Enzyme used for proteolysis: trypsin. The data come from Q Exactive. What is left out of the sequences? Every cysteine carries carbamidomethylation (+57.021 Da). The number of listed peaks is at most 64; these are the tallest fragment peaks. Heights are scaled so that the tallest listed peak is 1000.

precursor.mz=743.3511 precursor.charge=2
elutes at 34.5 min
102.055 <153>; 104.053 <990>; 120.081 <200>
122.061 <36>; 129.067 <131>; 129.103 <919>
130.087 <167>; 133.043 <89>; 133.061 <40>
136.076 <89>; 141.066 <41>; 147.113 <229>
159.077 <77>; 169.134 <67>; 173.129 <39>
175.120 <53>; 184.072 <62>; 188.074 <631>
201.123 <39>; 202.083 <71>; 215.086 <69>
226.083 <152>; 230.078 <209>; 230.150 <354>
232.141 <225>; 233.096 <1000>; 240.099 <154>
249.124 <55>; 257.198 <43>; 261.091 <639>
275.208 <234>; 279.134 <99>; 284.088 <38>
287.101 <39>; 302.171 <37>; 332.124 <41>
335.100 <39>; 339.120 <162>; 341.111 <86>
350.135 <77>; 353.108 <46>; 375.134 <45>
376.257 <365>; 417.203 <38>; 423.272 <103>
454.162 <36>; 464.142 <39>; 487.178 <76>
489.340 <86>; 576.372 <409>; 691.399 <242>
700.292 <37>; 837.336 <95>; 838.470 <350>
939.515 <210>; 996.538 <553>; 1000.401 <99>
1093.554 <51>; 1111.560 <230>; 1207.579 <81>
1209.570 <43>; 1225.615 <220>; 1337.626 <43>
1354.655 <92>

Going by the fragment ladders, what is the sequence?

The precursor sits at m/z 743.3511 with charge 2+, so the neutral mass is 1484.688 Da.

The y-ion series, read from the C-terminus, with a start of 19.018 (water plus a proton):
y1 147.113: +128.095 = K
y2 275.208: +128.095 = K
y3 376.257: +101.049 = T
y4 489.340: +113.083 = L/I
y5 576.372: +87.032 = S
y6 691.399: +115.027 = D
y7 838.470: +147.071 = F
y8 939.515: +101.045 = T
y9 996.538: +57.023 = G
y10 1111.560: +115.022 = D
y11 1225.615: +114.055 = N
y12 1354.655: +129.040 = E
The last y ion falls 131.04 short of MH+, which corresponds to M

The b-ion series, read from the N-terminus, with a start of 1.007 (one proton):
b2 261.091: +260.084 = perhaps E + M (order unknown)
b3 375.134: +114.043 = N

We match the spectrum to MENDGTFDSLTKK, calculated mass 1484.682 Da. Telling L from I takes more than these masses.

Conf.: confident
Peaks accounted for: 102.06 is imm E, 104.05 is imm M, 120.08 is imm F, 129.10 is y1-18, 130.09 is y1-17, 141.07 is int(GT-18), 147.11 is y1, 159.08 is int(GT), 173.13 is int(SL-28), 201.12 is int(SL), 202.08 is int(ND-28), 230.08 is int(ND), 230.15 is int(TK), 233.10 is a2, 249.12 is int(TF), 257.20 is y2-18, 261.09 is b2, 275.21 is y2, 287.10 is int(NDG), 302.17 is int(SLT), 332.12 is int(FDS-18), 350.14 is int(FDS), 375.13 is b3, 376.26 is y3, 489.34 is y4, 576.37 is y5, 691.40 is y6, 838.47 is y7, 939.52 is y8, 996.54 is y9, 1093.55 is y10-18, 1111.56 is y10, 1225.62 is y11, 1337.63 is y12-17, 1354.66 is y12